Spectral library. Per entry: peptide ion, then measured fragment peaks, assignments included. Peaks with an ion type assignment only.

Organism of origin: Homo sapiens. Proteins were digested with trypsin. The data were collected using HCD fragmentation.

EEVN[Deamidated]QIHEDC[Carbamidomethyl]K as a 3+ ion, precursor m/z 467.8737
101.072 12 imm(Q)
102.056 15 a1
110.072 37 imm(H)
129.103 42 y1-H2O
130.087 16 y1-NH3
133.044 8 imm(C(cam))
147.114 24 y1
187.109 7 VN[Deamidated]-CO internal
215.104 14 VN[Deamidated] internal
216.099 3 N[Deamidated]Q-CO internal
223.157 3 IH-CO internal
231.099 17 a2
241.083 33 b2-H2O
244.094 54 N[Deamidated]Q internal
249.099 3 HE-H2O internal
251.151 8 IH internal
259.094 6 b2
267.110 11 HE internal
289.134 11 y2-H2O
290.117 9 y2-NH3
307.145 100 y2
340.150 3 b3-H2O
343.163 17 VN[Deamidated]Q internal
344.642 21 y5²⁺
357.180 4 N[Deamidated]QI internal
362.185 4 IHE-H2O internal
364.127 8 HED-H2O internal
380.196 4 IHE internal
382.137 24 HED internal
401.184 14 y6²⁺
422.173 15 y3
456.207 14 y7-H2O²⁺
456.702 29 y7-NH3²⁺
465.213 6 y7²⁺
494.238 6 N[Deamidated]QIH internal
495.223 8 IHED internal
513.723 5 y8-H2O²⁺
514.223 5 y8-H2O²⁺+i
522.727 52 y8²⁺
533.203 7 y4-H2O
542.169 4 HEDC[Carbamidomethyl] internal
551.216 23 y4
572.261 12 y9²⁺
572.764 13 y9²⁺+i
670.263 6 y5-H2O
688.275 56 y5
801.359 17 y6
1044.452 4 y8
Estimated confidence: 0.95
Runners-up: EEVNQ[Deamidated]IHEDC[Carbamidomethyl]K (0.05)

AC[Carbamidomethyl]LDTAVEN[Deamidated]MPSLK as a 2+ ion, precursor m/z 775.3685
102.056 6 imm(E)
129.103 11 y1-H2O
130.087 6 y1-NH3
133.044 14 imm(C(cam))
143.118 4 AV-CO internal
147.114 12 y1
171.114 2 AV internal
173.093 5 TA internal
173.129 4 SL-CO internal
183.114 5 SL-H2O internal
185.093 6 PS internal
201.124 4 SL internal
204.081 20 a2
217.083 5 DT internal
229.118 6 LD internal
232.076 100 b2
246.128 13 C[Carbamidomethyl]L-CO internal
260.198 6 y2
274.125 9 C[Carbamidomethyl]L internal
280.166 5 PSL-H2O internal
298.178 5 PSL internal
312.157 5 LDT-H2O internal
330.168 5 LDT internal
344.144 5 VEN[Deamidated] internal
345.164 11 b3
347.231 8 y3
389.151 17 C[Carbamidomethyl]LD internal
426.271 6 y4-H2O
444.285 65 y4
460.187 10 b4
543.224 5 b5-H2O
557.314 4 y5-H2O
561.230 5 b5
575.325 33 y5
614.258 5 b6-H2O
632.270 7 b6
690.358 15 y6
731.336 4 b7
801.386 5 y7-H2O
819.395 36 y7
918.463 33 y8
989.503 23 y9
1090.549 21 y10
1187.562 8 y11-H2O
1205.578 26 y11
1300.637 4 y12-H2O
1318.656 19 y12
Estimated confidence: 0.99

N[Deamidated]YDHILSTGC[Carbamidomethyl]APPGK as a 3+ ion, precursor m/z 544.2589
110.072 22 imm(H)
129.103 20 y1-H2O
130.087 9 y1-NH3
133.044 19 imm(C(cam))
136.077 18 imm(Y)
147.114 18 y1
199.625 6 y4²⁺
204.135 11 y2
251.104 19 a2
252.136 3 PPG internal
283.178 4 y3-H2O
301.189 39 y3
315.162 4 y6²⁺
366.180 8 DHI internal
380.232 11 y4-H2O
398.242 100 y4
416.161 3 YDH internal
451.269 8 HILS internal
469.280 24 y5
479.266 4 DHIL internal
503.188 6 a4
531.187 22 b4
616.276 8 a5
619.330 4 y12²⁺
629.312 9 y6
644.271 24 b5
686.334 15 y7
757.356 17 b6
787.381 3 y8
826.379 6 b7-H2O
844.386 4 b7
Estimated confidence: 0.99

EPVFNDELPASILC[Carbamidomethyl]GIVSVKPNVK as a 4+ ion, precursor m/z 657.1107
102.056 25 a1
120.082 42 imm(F)
129.103 28 y1-H2O
130.087 11 y1-NH3
133.044 12 imm(C(cam))
147.114 21 y1
209.093 14 b2-H2O
238.120 44 PAS-H2O internal
246.183 13 y2
254.152 11 ASI-H2O internal
256.131 49 PAS internal
272.162 8 ASI internal
308.162 10 b3-H2O
311.173 18 PNV internal
331.146 43 LC[Carbamidomethyl]G internal
359.121 16 NDE internal
369.215 24 LPAS internal
377.147 22 FND internal
386.242 14 y7²⁺
435.776 18 y8²⁺
439.267 15 y4-H2O
444.230 10 ILC[Carbamidomethyl]G internal
455.234 13 b4-H2O
457.280 100 y4
482.300 14 PASIL internal
506.191 17 FNDE internal
520.830 15 y10²⁺
561.330 85 y16³⁺
569.276 18 b5-H2O
573.268 11 PVFND internal
585.376 39 y5
600.846 52 y11²⁺
684.302 30 b6-H2O
684.443 16 y6
702.313 17 b6
713.931 15 y13²⁺
757.446 53 y14²⁺
771.477 63 y7
792.965 30 y15²⁺
831.356 58 b7
841.491 78 y16²⁺
870.546 65 y8
927.409 10 b8-NH3
944.441 36 b8
1040.651 30 y10
1200.687 20 y11
1313.773 12 y12
Estimated confidence: 0.99

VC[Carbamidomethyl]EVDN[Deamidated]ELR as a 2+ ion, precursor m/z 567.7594
102.056 41 imm(E)
112.087 6 imm(R-NH3)
133.043 36 imm(C(cam))
157.109 9 y1-H2O
158.092 10 y1-NH3
175.119 100 y1
232.111 15 a2
260.106 47 b2
271.176 9 y2-NH3
288.203 67 y2
389.149 28 b3
417.245 84 y3
532.274 85 y4
630.267 8 y5-NH3
647.301 70 y5
746.368 79 y6
857.403 30 y7-H2O
875.413 70 y7
1035.444 12 y8
1036.445 14 y8+i
Estimated confidence: 0.99